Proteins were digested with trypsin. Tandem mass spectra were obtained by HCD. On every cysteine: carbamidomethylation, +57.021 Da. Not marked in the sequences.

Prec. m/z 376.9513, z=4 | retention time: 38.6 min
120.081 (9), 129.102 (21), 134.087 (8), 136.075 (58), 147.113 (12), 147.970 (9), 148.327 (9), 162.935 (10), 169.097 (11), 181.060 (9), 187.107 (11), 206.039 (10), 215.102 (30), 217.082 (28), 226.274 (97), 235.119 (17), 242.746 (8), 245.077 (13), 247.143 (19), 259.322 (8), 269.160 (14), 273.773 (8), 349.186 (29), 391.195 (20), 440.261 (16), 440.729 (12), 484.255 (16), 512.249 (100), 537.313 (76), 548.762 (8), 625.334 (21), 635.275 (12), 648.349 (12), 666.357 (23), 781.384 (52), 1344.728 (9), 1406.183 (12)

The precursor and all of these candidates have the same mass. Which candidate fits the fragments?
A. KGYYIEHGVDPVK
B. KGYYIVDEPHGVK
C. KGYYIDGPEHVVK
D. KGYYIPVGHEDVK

KGYYIVDEPHGVK, labeled B. b and y ions matched in the spectrum: 5 for A, 11 for B, 5 for C and 5 for D.

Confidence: 0.99
Peak annotations:
129.102  y1-H2O+
136.075  immonium Y
147.113  y1+
169.097  b2-NH3+
187.107  VD-CO internal
215.102  VD internal
217.082  DE-CO internal
235.119  PH internal
245.077  DE internal
269.160  y5++
349.186  b3+
391.195  y7++
440.261  y4+
440.729  y8++
484.255  a4+
512.249  b4+
537.313  y5+
625.334  b5+
648.349  y6-H2O+
666.357  y6+
781.384  y7+